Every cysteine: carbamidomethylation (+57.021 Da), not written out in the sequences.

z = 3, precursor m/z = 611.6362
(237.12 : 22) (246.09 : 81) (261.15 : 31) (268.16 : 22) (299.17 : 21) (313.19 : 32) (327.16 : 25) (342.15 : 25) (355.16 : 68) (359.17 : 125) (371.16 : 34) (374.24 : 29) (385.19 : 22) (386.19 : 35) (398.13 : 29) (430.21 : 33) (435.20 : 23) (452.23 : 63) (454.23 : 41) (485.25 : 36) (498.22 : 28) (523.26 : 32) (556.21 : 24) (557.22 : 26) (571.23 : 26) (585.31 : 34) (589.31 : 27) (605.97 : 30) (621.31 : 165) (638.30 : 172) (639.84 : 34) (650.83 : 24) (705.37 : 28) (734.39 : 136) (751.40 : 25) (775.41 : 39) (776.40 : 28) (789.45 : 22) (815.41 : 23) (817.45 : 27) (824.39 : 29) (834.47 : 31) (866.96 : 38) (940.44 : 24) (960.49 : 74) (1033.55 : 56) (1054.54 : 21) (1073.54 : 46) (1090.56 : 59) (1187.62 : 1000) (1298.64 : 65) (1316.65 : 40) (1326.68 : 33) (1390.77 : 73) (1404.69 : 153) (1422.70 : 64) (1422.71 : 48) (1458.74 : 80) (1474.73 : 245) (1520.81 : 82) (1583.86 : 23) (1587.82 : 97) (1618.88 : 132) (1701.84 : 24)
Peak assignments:
m/z 246.09: b2
m/z 299.17: int NLA
m/z 342.15: b3-NH3
m/z 355.16: int EPQ
m/z 359.17: b3
m/z 371.16: y4
m/z 430.21: b4
m/z 454.23: int PQEV
m/z 585.31: y11-H2O 2+
m/z 605.97: prec-NH3 3+
m/z 621.31: y6
m/z 734.39: y7
m/z 1073.54: y10-NH3
m/z 1090.56: y10
m/z 1187.62: y11
m/z 1298.64: y12-H2O
m/z 1316.65: y12
m/z 1474.73: y14
m/z 1587.82: y15
m/z 1701.84: y16
Peptide matches:
#1 MNLASEPQEVLHIGSAH: 99%
Error: -1.0 ppm
Bonds covered: 10 of 16
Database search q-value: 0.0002
Species: Homo sapiens
Measured neutral mass: 1831.887 Da

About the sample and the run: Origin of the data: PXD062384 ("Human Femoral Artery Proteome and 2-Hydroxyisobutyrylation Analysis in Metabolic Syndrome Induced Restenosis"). The sample analysed here came from Homo sapiens. Digest: trypsin. The mass spectrometer used for acquisition was timsTOF Pro. Multiply charged fragments may be listed at their singly charged m/z, since the data were charge-deconvoluted.